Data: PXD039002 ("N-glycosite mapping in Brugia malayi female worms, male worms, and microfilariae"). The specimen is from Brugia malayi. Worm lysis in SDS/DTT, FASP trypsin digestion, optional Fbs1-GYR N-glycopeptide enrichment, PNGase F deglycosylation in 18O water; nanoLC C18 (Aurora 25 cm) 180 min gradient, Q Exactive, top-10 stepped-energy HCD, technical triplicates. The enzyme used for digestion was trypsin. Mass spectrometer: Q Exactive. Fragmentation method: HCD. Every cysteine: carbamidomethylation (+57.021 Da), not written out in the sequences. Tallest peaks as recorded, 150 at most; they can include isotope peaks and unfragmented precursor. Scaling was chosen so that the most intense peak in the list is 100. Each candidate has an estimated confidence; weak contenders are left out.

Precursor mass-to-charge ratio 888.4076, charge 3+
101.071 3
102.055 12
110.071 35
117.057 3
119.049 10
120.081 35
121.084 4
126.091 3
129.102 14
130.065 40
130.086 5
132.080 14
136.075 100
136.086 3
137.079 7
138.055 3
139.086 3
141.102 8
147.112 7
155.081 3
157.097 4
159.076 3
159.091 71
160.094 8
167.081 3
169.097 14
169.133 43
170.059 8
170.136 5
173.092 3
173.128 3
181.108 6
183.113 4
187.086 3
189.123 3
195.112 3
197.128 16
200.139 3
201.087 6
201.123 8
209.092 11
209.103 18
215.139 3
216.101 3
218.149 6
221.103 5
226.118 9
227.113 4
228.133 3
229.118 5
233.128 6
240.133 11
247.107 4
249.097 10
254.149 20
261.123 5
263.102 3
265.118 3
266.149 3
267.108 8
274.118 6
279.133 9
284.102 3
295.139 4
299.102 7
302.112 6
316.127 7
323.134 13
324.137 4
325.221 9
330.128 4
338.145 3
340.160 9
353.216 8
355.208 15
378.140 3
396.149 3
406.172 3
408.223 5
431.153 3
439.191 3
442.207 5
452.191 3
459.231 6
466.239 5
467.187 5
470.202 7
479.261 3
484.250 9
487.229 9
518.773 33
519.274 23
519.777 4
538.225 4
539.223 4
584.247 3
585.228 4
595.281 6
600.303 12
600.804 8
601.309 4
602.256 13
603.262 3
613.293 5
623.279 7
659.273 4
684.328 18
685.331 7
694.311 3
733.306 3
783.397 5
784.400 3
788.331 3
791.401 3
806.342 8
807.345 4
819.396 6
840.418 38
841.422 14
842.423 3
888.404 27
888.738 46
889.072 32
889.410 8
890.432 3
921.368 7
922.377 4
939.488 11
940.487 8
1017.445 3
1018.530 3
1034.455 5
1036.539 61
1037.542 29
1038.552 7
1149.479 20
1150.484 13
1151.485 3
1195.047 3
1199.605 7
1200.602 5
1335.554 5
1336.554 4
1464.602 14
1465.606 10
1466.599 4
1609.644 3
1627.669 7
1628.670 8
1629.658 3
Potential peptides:
  KN(-17.03)NFDGFDLDWEYPVGVAEEHAK | 65%
  KNN(-17.03)FDGFDLDWEYPVGVAEEHAK | 5%
Localization is not certain.
Observed mass: 2662.201 Da
Fragment annotation under the best match: 147.11 (y(1)); 218.15 (y(2)); 355.21 (y(3)); 484.25 (y(4)); 613.29 (y(5)); 684.33 (y(6)); 783.40 (y(7)); 840.42 (y(8)); 939.49 (y(9)); 1036.54 (y(10)); 518.77 (y(10)(2+)); 1199.61 (y(11)); 600.30 (y(11)(2+)); 226.12 (b(2)); 340.16 (b(3)); 487.23 (b(4)); 602.26 (b(5)); 659.27 (b(6)); 806.34 (b(7)); 921.37 (b(8)); 1034.46 (b(9)); 1149.48 (b(10)); 1335.55 (b(11)); 1464.60 (b(12)); 1627.67 (b(13)); 129.10 (y(1)-H2O); 130.09 (y(1)-NH3); 200.14 (y(2)-H2O); 201.12 (y(2)-NH3); 466.24 (y(4)-H2O); 595.28 (y(5)-H2O); 1018.53 (y(10)-H2O); 209.09 (b(2)-NH3); 323.13 (b(3)-NH3); 470.20 (b(4)-NH3); 584.25 (b(5)-H2O); 585.23 (b(5)-NH3); 788.33 (b(7)-H2O); 1609.64 (b(13)-H2O); 459.23 (a(4)); 888.40 (p(3+)); 157.10 (internal-VG); 169.13 (internal-PV-CO); 173.09 (internal-AE-CO); 181.11 (internal-HA-CO); 197.13 (internal-PV); 201.09 (internal-AE); 209.10 (internal-HA); 228.13 (internal-GVA); 229.12 (internal-DL); 233.13 (internal-YP-CO); 249.10 (internal-EH-H2O); 254.15 (internal-PVG); 261.12 (internal-YP); 263.10 (internal-FD); 267.11 (internal-EH); 274.12 (internal-DW-CO); 302.11 (internal-DW); 316.13 (internal-WE); 330.13 (internal-AEE); 338.15 (internal-EHA); 353.22 (internal-PVGV); 378.14 (internal-EEH-H2O); 396.15 (internal-EEH); 431.15 (internal-DWE); 467.19 (internal-FDGF); 102.06 (imm. E); 110.07 (imm. H); 120.08 (imm. F); 136.08 (imm. Y); 159.09 (imm. W); 121.08 (imm. F+i); 137.08 (imm. Y+i); 160.09 (imm. W+i); 170.14 (internal-PV-CO+i); 324.14 (b(3)-NH3+i); 519.27 (y(10)(2+)+i); 519.78 (y(10)(2+)+2i); 600.80 (y(11)(2+)+i); 601.31 (y(11)(2+)+2i); 603.26 (b(5)+i); 685.33 (y(6)+i); 784.40 (y(7)+i); 807.35 (b(7)+i); 841.42 (y(8)+i); 842.42 (y(8)+2i); 888.74 (p(3+)+i); 889.07 (p(3+)+2i); 889.41 (p(3+)+3i); 922.38 (b(8)+i); 940.49 (y(9)+i); 1037.54 (y(10)+i); 1038.55 (y(10)+2i); 1150.48 (b(10)+i); 1151.49 (b(10)+2i); 1200.60 (y(11)+i); 1336.55 (b(11)+i); 1465.61 (b(12)+i); 1466.60 (b(12)+2i); 1628.67 (b(13)+i)